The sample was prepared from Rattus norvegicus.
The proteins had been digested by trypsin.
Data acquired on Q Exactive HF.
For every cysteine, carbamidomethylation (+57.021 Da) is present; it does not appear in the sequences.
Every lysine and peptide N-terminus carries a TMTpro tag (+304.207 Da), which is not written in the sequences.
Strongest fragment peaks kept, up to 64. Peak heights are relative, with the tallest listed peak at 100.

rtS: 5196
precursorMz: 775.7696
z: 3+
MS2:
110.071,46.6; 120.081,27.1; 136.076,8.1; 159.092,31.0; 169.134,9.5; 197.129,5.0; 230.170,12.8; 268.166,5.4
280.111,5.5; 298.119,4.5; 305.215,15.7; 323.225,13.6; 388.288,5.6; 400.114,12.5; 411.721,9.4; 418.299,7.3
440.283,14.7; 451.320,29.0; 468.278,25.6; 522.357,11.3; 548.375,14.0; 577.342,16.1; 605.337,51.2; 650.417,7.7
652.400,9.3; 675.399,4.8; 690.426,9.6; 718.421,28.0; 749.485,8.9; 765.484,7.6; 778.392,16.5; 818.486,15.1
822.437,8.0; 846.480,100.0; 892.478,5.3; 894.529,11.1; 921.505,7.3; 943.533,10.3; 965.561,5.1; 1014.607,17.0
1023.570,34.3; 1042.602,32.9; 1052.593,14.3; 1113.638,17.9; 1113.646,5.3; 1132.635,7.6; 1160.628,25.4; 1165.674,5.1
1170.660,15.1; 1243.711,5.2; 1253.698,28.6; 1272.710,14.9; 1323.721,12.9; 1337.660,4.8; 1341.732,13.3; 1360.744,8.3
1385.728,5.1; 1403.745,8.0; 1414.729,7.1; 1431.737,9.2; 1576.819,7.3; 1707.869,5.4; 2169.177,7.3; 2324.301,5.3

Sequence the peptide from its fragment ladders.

With m/z 775.7696 and charge 3+, the precursor has a neutral mass of 2324.287 Da.

From the C-terminus, the y series, with water plus one proton (19.018) as its origin:
y1 451.320: +432.302 = K(+304.21)
y2 522.357: +71.037 = A
y3 650.417: +128.060 = Q
y4 749.485: +99.068 = V
y6 965.561: +216.076 = tentatively D + T, or E + S, order unknown
y7 1052.593: +87.032 = S
y8 1165.674: +113.081 = L/I
Remainder from the last y ion to MH+: 1159.62 = an unassigned stretch

The b ladder begins at 1.007 (a proton) and is read from the N-terminus:
b1 418.299: +417.292 = L/I with the terminal +304.21
b3 652.400: +234.101 = tentatively A + Y, or F + S, or H + P, order unknown
b4 765.484: +113.084 = L/I
b5 894.529: +129.045 = E
b6 1023.570: +129.041 = E
b7 1160.628: +137.058 = H
b9 1360.744: +200.116 = tentatively L/I + S, or T + V, order unknown
b11 1576.819: +216.075 = tentatively D + T, or E + S, order unknown

So far the sequence reads L<gap 234.101>LEEHLS<gap 216.075>VQAK, with masses in place of the unread parts. Read L as L or I.

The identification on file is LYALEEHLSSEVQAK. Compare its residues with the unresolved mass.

Gap 234.101 -> YA (234.100)
Gap 216.075 -> SE (216.075)
Calculated mass 2324.287 Da; observed 2324.287 Da.

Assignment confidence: 0.99
Fragment assignments: {"y1": 451.320, "y2": 522.357, "y3": 650.417, "y4": 749.485, "y6": 965.561, "y7": 1052.593, "y8": 1165.674, "b1": 418.299, "b3": 652.400, "b4": 765.484, "b5": 894.529, "b6": 1023.570, "b7": 1160.628, "b9": 1360.744, "b11": 1576.819, "a7": 1132.635, "Imm-H": 110.071, "Imm-Y": 136.076, "cleaved tag": 305.215}